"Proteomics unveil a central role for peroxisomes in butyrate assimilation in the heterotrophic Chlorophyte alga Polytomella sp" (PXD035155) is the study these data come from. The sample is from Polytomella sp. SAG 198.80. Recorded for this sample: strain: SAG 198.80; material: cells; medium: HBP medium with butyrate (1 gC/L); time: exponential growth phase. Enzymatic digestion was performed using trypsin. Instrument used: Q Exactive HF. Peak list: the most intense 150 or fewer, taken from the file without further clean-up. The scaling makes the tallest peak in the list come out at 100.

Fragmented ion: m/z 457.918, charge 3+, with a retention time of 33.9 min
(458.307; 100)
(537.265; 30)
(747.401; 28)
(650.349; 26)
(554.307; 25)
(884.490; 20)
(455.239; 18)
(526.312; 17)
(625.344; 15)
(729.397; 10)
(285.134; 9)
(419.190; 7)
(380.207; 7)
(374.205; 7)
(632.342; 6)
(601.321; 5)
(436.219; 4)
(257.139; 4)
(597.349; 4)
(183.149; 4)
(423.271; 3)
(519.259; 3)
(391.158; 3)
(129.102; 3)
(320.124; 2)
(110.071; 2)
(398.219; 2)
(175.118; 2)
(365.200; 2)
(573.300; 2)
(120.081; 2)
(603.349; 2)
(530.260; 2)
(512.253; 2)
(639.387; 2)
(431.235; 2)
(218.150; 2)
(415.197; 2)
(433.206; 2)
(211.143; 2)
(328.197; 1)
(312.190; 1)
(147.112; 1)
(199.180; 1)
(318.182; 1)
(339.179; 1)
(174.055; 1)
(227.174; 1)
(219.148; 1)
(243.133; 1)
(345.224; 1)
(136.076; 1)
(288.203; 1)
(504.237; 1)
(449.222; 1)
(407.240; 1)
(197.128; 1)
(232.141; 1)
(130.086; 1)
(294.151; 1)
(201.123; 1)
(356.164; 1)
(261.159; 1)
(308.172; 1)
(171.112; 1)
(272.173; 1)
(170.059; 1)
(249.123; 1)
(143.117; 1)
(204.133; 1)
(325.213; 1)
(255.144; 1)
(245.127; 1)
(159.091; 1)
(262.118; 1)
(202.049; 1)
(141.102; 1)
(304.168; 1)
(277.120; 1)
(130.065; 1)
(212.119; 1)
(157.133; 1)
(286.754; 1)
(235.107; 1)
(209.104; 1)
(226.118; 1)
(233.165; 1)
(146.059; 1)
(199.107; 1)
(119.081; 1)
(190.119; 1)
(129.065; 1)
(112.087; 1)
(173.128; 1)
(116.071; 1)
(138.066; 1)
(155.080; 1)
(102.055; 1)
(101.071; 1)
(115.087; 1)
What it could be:
1. HFLGVAPLTW[+31.9898]AK (highly likely)
Mods: dioxidation on W10 | Elemental formula: C66H98N16O16 | Calculated mass: 1370.7347 Da | Intensity explained: 61% | Observed mass: 1370.732 Da | Stretches of unproven order: H1-F2
Fragment assignments: 110.071 is imm. H; 120.081 is imm. F; 129.102 is y1-18; 130.086 is y1-17; 143.117 is internal LG-28; 147.112 is y1; 159.091 is imm. W; 171.112 is internal LG; 183.149 is internal PL-28; 201.123 is y2-17; 211.143 is internal PL; 218.150 is y2; 233.165 is internal FL-28; 257.139 is a2; 261.159 is internal FL; 285.134 is b2; 304.168 is b6-18(2+); 312.190 is internal PLT; 318.182 is internal FLG; 320.124 is internal TW[+31.9898]; 365.200 is y6-18(2+); 374.205 is y6(2+); 380.207 is b3-18; 391.158 is internal TW[+31.9898]A; 398.219 is b3; 415.197 is internal LTW[+31.9898]-18; 419.190 is y3-17; 433.206 is internal LTW[+31.9898]; 436.219 is y3; 455.239 is b4; 519.259 is y4-18; 526.312 is a5; 530.260 is internal PLTW[+31.9898]; 537.265 is y4; 554.307 is b5; 597.349 is a6; 625.344 is b6; 632.342 is y5-18; 650.349 is y5; 729.397 is y6-18; 747.401 is y6